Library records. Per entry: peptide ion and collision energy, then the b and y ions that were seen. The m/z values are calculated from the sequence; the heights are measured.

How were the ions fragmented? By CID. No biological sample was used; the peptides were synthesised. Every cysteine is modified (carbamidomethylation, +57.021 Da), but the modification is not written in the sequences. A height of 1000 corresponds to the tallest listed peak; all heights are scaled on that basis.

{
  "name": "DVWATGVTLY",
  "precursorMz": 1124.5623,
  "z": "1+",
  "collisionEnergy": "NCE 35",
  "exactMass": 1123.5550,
  "Mz": [396.2129, 401.1819, 472.2191, 495.2813, 552.3028, 573.2667, 630.2882, 653.3505, 724.3876, 729.3566, 830.4043, 910.4669, 943.4883, 1009.5353],
  "i": [2, 8, 37, 10, 8, 50, 76, 71, 43, 537, 343, 85, 1000, 1],
  "annotation": ["y3", "b3", "b4", "y4", "y5", "b5", "b6", "y6", "y7", "b7", "b8", "y8", "b9", "y9"]
}

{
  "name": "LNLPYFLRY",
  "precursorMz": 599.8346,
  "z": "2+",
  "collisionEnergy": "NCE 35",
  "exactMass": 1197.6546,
  "Mz": [182.0812, 228.1343, 299.6710, 338.1823, 341.2183, 381.2027, 429.7291, 438.2711, 451.2664, 486.2711, 509.2976, 543.2925, 598.3348, 748.4028, 761.3981, 858.4509, 861.4869, 971.5349, 1017.5880, 1085.5779],
  "i": [9, 351, 1, 54, 259, 3, 58, 10, 45, 293, 131, 7, 1, 22, 64, 1000, 28, 157, 24, 9],
  "annotation": ["y1", "b2", "y4++", "y2", "b3", "y5++", "y6++", "b4", "y3", "y7++", "b8++", "y8++", "y4", "b6", "y5", "y6", "b7", "y7", "b8", "y8"]
}

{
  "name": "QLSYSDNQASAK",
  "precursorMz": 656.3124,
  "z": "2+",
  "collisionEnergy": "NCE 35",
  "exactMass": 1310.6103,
  "Mz": [218.1499, 242.1499, 305.1819, 329.1819, 376.2191, 410.6934, 492.2251, 492.2453, 504.2776, 535.7411, 579.2773, 592.2831, 618.3206, 694.3043, 733.3475, 820.3795, 936.4058, 983.4429, 1007.4429, 1070.4749, 1094.4749, 1165.5120, 1183.5590],
  "i": [46, 157, 210, 56, 130, 10, 199, 199, 82, 165, 14, 15, 240, 20, 345, 1000, 23, 262, 17, 557, 26, 17, 14],
  "annotation": ["y2", "b2", "y3", "b3", "y4", "y8++", "y9++", "b4", "y5", "y10++", "b5", "y11++", "y6", "b6", "y7", "y8", "b8", "y9", "b9", "y10", "b10", "b11", "y11"]
}

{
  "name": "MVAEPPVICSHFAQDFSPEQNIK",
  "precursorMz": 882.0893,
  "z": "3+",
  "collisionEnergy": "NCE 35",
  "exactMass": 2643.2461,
  "Mz": [260.1969, 302.1533, 316.1741, 374.2398, 408.2165, 431.1959, 502.2984, 528.2487, 539.2642, 603.2935, 611.2914, 625.3014, 631.3409, 684.8256, 712.3463, 720.3441, 724.3698, 728.3937, 780.8757, 784.3734, 815.4258, 824.3917, 837.4539, 841.8869, 904.4070, 915.4211, 958.9371, 960.9491, 962.4942, 997.4846, 1007.4635, 1010.4833, 1059.0096, 1077.5211, 1084.5166, 1107.5360, 1136.0140, 1172.0574, 1193.0355, 1205.5797, 1207.5759, 1221.5754, 1249.5776, 1257.1101, 1276.6168, 1368.6439, 1423.6852, 1439.6810, 1560.7441, 1567.7396, 1647.7761, 1829.8350],
  "i": [1, 12, 2, 4, 3, 50, 5, 5, 2, 3, 4, 4, 3, 6, 5, 10, 12, 26, 8, 12, 38, 9, 15, 21, 17, 13, 17, 12, 18, 6, 9, 7, 50, 13, 6, 1000, 8, 67, 7, 9, 379, 3, 11, 24, 4, 2, 3, 1, 1, 1, 1, 1],
  "annotation": ["y2", "b3", "y5++", "y3", "y7++", "b4", "y4", "b5", "y9++", "y10++", "b11++", "b6", "y5", "b12++", "y12++", "b13++", "b7", "y6", "y13++", "b14++", "y7", "y14++", "b8", "b15++", "y15++", "b16++", "b17++", "y16++", "y8", "b9", "b18++", "y17++", "y18++", "y9", "b10", "y19++", "b20++", "y20++", "b21++", "y10", "y21++", "b11", "b22++", "y22++", "y11", "b12", "y12", "b13", "y13", "b14", "y14", "b16"]
}

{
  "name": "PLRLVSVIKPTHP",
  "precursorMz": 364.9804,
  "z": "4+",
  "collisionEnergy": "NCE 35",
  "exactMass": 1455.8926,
  "Mz": [116.0706, 184.1263, 211.1441, 226.1186, 231.4745, 240.6683, 253.1295, 264.4973, 290.1661, 290.2025, 293.5080, 326.5308, 333.7185, 336.2306, 346.7081, 354.1772, 364.2255, 367.2452, 368.5815, 383.2527, 396.2423, 402.2640, 416.2592, 439.7584, 439.7947, 447.9503, 451.2299, 453.9539, 480.3293, 489.2926, 503.8422, 545.8346, 552.3686, 579.3250, 579.3977, 602.8925, 623.8851, 666.4297, 671.4219, 692.4090, 765.4981, 878.5094, 878.5822],
  "i": [245, 10, 12, 301, 1, 31, 30, 3, 110, 110, 7, 3, 114, 182, 26, 57, 1, 4, 9, 221, 16, 11, 110, 222, 222, 842, 474, 1000, 34, 7, 21, 5, 13, 108, 108, 30, 26, 117, 1, 7, 400, 45, 45],
  "annotation": ["y1", "b3++", "b2", "y4++", "y6+++", "b4++", "y2", "y7+++", "y5++", "b5++", "y8+++", "y9+++", "b6++", "b9+++", "y6++", "y3", "y10+++", "b3", "b10+++", "b7++", "y7++", "b11+++", "y11+++", "y8++", "b8++", "b12+++", "y4", "y12+++", "b4", "y9++", "b9++", "y10++", "b10++", "y5", "b5", "b11++", "y11++", "b6", "b12++", "y6", "b7", "y8", "b8"]
}

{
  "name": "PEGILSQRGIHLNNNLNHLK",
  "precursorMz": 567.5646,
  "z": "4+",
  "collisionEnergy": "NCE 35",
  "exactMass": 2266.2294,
  "Mz": [199.1315, 227.1026, 256.1530, 260.1969, 284.1241, 284.8277, 312.6950, 360.5367, 369.7165, 396.8876, 397.2082, 397.2558, 406.2230, 426.7379, 434.5823, 441.2456, 469.7563, 472.5966, 483.7594, 510.2922, 511.2987, 514.9586, 526.2984, 540.3015, 548.6252, 557.6448, 586.3199, 586.6555, 594.8278, 597.3243, 608.8309, 624.3342, 624.3502, 624.3828, 651.3699, 665.3729, 670.0206, 681.0520, 693.8837, 708.3913, 724.0662, 738.4257, 765.4128, 822.4343, 835.9635, 852.4686, 878.9763, 879.4796, 881.4839, 938.5054, 966.5115, 992.5636, 1004.5272, 1051.5895, 1079.5956, 1188.6484, 1216.6545],
  "i": [88, 101, 2, 29, 23, 8, 4, 18, 20, 141, 141, 141, 2, 32, 44, 21, 12, 235, 41, 23, 218, 25, 39, 181, 86, 18, 62, 62, 321, 7, 34, 226, 226, 226, 69, 12, 339, 1000, 43, 193, 503, 70, 48, 53, 19, 56, 16, 44, 5, 12, 63, 3, 11, 13, 13, 1, 1],
  "annotation": ["y3++", "b2", "y4++", "y2", "b3", "y7+++", "y5++", "y9+++", "y6++", "b11+++", "b4", "y3", "y10+++", "y7++", "b12+++", "b8++", "b9++", "b13+++", "y8++", "b5", "y4", "y13+++", "b10++", "y9++", "b15+++", "y14+++", "b16+++", "y15+++", "b11++", "b6", "y10++", "b17+++", "y16+++", "y5", "b12++", "y11++", "b18+++", "y18+++", "y12++", "b13++", "y19+++", "y6", "b14++", "b15++", "y14++", "y7", "b16++", "y15++", "b8", "b9", "y8", "y17++", "b18++", "b10", "y9", "b11", "y10"]
}